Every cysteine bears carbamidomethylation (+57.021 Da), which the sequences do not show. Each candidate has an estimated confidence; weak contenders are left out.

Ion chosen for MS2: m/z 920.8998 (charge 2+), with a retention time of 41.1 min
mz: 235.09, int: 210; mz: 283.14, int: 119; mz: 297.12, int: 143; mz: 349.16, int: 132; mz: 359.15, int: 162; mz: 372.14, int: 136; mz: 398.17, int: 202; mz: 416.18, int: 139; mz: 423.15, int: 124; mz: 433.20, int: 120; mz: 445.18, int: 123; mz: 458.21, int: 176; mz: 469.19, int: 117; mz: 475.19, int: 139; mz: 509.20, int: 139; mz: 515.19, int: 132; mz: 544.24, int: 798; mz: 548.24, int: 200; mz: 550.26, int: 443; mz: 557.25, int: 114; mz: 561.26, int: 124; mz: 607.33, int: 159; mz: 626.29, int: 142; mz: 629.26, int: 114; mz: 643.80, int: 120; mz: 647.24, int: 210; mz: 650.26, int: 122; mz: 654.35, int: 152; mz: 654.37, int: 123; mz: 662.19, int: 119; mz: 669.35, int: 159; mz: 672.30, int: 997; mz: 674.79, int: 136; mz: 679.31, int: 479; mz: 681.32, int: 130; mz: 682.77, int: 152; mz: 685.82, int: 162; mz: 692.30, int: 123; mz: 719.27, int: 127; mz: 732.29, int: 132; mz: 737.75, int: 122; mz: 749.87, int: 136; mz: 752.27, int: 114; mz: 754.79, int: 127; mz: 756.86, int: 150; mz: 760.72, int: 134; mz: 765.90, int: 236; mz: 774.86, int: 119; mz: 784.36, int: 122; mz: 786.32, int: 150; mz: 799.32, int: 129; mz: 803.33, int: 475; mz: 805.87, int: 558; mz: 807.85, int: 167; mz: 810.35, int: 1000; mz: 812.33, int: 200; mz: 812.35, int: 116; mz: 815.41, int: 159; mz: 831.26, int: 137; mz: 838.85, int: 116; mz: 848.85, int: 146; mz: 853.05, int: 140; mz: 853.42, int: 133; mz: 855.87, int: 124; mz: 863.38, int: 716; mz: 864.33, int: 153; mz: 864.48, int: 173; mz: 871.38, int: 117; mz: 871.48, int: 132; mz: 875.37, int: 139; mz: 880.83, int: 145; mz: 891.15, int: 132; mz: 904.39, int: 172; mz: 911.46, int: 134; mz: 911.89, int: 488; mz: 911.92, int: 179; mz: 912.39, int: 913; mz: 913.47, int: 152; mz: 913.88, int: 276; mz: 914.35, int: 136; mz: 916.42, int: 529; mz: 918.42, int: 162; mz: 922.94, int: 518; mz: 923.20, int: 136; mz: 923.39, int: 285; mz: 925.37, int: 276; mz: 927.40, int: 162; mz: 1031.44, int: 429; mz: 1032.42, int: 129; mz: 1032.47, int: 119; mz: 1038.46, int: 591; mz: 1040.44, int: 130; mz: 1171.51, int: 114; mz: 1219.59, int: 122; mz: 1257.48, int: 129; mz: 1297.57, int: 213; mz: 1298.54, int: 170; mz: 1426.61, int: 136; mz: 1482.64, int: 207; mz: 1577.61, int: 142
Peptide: DDKGQQMIDMECGSVK
ID confidence: high, 99%
Lower-ranked matches: none
Modifications: only the fixed ones
Theoretical neutral mass: 1839.7801 Da
Share of listed intensity explained: 47%
Bond coverage: 12 of 15
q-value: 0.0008
What each peak is: 359.15 = b3, 398.17 = b4-H2O, 416.18 = b4, 544.24 = b5, 550.26 = y5, 672.30 = b6, 679.31 = y6, 754.79 = b13(2+), 786.32 = b7-NH3, 803.33 = b7, 805.87 = y14(2+), 810.35 = y7, 838.85 = b15-H2O(2+), 863.38 = y15(2+), 911.89 = precursor-H2O(2+), 912.39 = precursor-NH3(2+), 916.42 = b8, 925.37 = y8, 1031.44 = b9, 1038.46 = y9, 1297.57 = y11, 1482.64 = y13, 1577.61 = b14-H2O

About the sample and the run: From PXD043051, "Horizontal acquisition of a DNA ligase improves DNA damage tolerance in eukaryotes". Origin (species): Adineta vaga. Sample conditions: material: whole animal soluble protein extract. Proteolysis: trypsin. Spectra were acquired on timsTOF Pro.